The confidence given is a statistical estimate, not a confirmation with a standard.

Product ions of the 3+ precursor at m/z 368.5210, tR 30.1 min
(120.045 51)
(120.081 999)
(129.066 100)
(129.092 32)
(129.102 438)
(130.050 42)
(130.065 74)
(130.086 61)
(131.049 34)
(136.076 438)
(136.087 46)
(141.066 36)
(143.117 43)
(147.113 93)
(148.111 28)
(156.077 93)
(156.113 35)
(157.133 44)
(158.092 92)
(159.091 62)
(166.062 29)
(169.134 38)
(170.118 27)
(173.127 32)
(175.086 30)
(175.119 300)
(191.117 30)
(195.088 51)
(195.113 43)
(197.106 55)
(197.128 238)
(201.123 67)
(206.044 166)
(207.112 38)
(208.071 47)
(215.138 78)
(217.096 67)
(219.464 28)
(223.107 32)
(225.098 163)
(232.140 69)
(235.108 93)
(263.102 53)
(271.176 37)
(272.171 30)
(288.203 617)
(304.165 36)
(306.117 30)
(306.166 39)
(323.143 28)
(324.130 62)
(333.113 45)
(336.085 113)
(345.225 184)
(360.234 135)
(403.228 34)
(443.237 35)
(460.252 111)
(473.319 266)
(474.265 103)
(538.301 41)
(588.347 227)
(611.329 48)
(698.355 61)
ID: EIYSHADIR (prob. 0.99)
Elemental formula: C48H74N14O16 | Theoretical neutral mass: 1102.5407 Da | Bond coverage: 6 of 8 | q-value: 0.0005
Labelled peaks: 288.203 = y2, 136.076 = imm Y, 175.119 = y1, 474.265 = y4, 158.092 = y1-NH3, 215.138 = a2, 324.130 = internal HAD, 698.355 = y6, 611.329 = y5, 306.166 = y5++, 271.176 = y2-NH3, 403.228 = y3

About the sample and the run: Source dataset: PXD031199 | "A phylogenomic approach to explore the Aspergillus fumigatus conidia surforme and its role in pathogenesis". Proteins were subjected to digestion with trypsin. Mass spectrometer: Q Exactive HF.